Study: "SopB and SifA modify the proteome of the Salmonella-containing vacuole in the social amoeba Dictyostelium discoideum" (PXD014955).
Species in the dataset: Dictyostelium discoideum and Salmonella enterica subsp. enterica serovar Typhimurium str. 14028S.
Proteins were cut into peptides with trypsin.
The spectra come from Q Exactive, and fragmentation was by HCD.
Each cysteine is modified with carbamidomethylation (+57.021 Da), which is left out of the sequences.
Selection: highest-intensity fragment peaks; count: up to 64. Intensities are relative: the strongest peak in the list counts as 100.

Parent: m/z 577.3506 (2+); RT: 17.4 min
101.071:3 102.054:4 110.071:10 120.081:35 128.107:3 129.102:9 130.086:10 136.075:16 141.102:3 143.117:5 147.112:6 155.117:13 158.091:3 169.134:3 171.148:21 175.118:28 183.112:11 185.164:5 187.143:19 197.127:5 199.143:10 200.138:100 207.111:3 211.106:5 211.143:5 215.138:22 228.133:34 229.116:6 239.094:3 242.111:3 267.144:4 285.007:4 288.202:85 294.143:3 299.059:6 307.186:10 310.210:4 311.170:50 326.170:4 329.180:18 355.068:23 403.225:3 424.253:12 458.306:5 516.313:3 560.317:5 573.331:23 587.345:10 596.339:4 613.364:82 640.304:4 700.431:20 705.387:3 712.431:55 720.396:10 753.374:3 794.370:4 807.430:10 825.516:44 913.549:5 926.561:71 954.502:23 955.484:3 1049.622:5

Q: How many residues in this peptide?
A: It contains 10 residues.

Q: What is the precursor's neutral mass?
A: The value is 1152.687 Da, the product of (m/z − 1.00728) and 2.

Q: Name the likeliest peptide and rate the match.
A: NLTIVPIDLR (very strong, 99%)

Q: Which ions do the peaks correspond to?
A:
y1-NH3 158.09
internal-VP-CO 169.13
y1 175.12
internal-LT-CO 187.14
internal-VP 197.13
a2 200.14
b2-NH3 211.11
internal-PI 211.14
internal-LT 215.14
b2 228.13
internal-ID 229.12
y2 288.20
y5^2+ 307.19
internal-IVP 310.21
b3-H2O 311.17
internal-PID 326.17
b3 329.18
y3 403.23
b4-H2O 424.25
y4 516.31
y5-NH3 596.34
y5 613.36
y6 712.43
y7 825.52
y8 926.56